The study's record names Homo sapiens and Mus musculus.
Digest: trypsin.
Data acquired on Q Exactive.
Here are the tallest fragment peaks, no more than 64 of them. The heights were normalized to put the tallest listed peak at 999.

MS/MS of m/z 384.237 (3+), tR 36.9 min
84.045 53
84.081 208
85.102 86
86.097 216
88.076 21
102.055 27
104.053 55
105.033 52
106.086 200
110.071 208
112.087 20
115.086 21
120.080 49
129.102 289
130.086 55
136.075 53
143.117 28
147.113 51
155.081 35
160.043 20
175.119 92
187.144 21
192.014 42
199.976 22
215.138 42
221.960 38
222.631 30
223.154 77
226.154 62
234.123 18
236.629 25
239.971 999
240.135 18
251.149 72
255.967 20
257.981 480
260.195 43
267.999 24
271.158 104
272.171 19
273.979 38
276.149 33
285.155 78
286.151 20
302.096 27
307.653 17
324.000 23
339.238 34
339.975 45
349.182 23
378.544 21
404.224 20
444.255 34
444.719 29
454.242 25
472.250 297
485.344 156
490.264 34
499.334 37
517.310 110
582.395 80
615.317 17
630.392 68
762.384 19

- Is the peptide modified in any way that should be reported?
  No modification to report.

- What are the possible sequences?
  LRDSPPPKLK [0.99]

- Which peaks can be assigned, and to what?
  84.081 (Imm-K-NH3) | 86.097 (Imm-L/I) | 112.087 (Imm-R-NH3) | 129.102 (y1-H2O) | 130.086 (y1-NH3) | 147.113 (y1) | 236.629 (b4^2+) | 260.195 (y2) | 276.149 (b5-H2O^2+) | 285.155 (b5^2+) | 339.238 (internal-PKL) | 444.255 (a4) | 454.242 (b4-H2O) | 472.250 (b4) | 485.344 (y4) | 582.395 (y5)

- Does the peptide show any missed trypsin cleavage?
  Yes: after R2 and K8 (2 in all).

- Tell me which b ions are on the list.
  b4 and b5.

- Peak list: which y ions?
  y1, y2, y4 and y5.